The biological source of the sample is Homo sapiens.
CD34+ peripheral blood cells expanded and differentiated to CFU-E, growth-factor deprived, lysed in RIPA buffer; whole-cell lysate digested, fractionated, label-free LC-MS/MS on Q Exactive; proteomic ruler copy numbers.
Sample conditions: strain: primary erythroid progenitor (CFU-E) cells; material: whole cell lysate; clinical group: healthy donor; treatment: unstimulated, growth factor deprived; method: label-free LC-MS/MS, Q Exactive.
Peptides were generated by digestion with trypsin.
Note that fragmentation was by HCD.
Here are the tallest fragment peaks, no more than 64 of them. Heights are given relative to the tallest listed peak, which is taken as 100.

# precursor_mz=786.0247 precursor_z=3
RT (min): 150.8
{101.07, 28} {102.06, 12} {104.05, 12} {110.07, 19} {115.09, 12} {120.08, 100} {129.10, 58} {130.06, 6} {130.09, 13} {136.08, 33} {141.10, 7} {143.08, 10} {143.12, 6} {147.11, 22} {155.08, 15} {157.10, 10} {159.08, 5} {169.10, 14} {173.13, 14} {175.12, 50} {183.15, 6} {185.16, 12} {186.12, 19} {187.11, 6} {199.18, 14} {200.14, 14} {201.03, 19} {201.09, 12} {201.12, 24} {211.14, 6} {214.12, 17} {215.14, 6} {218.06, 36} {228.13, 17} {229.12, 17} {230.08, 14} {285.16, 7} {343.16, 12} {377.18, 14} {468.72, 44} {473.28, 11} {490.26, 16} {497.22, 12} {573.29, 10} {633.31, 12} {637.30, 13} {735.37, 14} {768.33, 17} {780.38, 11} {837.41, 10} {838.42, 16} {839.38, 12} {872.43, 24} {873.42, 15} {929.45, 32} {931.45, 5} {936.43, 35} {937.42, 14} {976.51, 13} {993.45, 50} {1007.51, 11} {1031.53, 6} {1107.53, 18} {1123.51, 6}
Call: GC[Carbamidomethyl]FSDLDLIDNLGPAMM[Oxidation]LSDR
Estimated confidence: 0.90
Share of listed intensity explained: 42%; Protein: Nuclear pore complex protein Nup85 (NUP85, Q9BW27); Location: 514-534; Residues whose order the peaks leave open: G1-C2, F3-L12, S19-D20
Explained peaks:
{101.07, 28} [unknown] {102.06, 12} [unknown] {104.05, 12} [imm. M] {110.07, 19} [unknown] {115.09, 12} [unknown] {120.08, 100} [imm. F] {129.10, 58} [unknown] {130.06, 6} [unknown] {130.09, 13} [unknown] {136.08, 33} [unknown] {141.10, 7} [unknown] {143.08, 10} [unknown] {143.12, 6} [unknown] {147.11, 22} [unknown] {155.08, 15} [unknown] {157.10, 10} [unknown] {159.08, 5} [unknown] {169.10, 14} [unknown] {173.13, 14} [unknown] {175.12, 50} [y1+] {183.15, 6} [unknown] {185.16, 12} [unknown] {186.12, 19} [unknown] {187.11, 6} [unknown] {199.18, 14} [unknown] {200.14, 14} [unknown] {201.03, 19} [unknown] {201.09, 12} [unknown] {201.12, 24} [unknown] {211.14, 6} [unknown] {214.12, 17} [unknown] {215.14, 6} [unknown] {218.06, 36} [b2+] {228.13, 17} [unknown] {229.12, 17} [unknown] {230.08, 14} [unknown] {285.16, 7} [internal NLG] {343.16, 12} [internal IDN] {377.18, 14} [y3+] {468.72, 44} [y8++] {473.28, 11} [unknown] {490.26, 16} [y4+] {497.22, 12} [y9++] {573.29, 10} [unknown] {633.31, 12} [unknown] {637.30, 13} [y5+] {735.37, 14} [unknown] {768.33, 17} [y6+] {780.38, 11} [unknown] {837.41, 10} [unknown] {838.42, 16} [unknown] {839.38, 12} [y7+] {872.43, 24} [y8-CH4SO+] {873.42, 15} [unknown] {929.45, 32} [y9-CH4SO+] {931.45, 5} [unknown] {936.43, 35} [y8+] {937.42, 14} [unknown] {976.51, 13} [unknown] {993.45, 50} [y9+] {1007.51, 11} [unknown] {1031.53, 6} [unknown] {1107.53, 18} [unknown] {1123.51, 6} [unknown]